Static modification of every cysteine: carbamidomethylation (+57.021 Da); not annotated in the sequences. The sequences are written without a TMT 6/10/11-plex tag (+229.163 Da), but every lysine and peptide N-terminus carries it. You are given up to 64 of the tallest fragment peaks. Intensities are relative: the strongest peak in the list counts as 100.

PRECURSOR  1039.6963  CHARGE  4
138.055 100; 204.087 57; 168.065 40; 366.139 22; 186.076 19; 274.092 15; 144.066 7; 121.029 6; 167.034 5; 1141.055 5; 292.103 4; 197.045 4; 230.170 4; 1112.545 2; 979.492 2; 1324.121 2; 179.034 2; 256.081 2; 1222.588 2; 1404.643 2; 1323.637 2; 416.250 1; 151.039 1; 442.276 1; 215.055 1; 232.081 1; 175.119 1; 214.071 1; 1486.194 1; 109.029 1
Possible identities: none found
Observed mass: 4154.756 Da

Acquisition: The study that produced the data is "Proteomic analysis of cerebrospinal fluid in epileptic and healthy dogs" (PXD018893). The sample material stems from Canis lupus familiaris. Experimental condition: material: cerebrospinal fluid. The digestion used trypsin. Acquisition was done on Q Exactive Plus.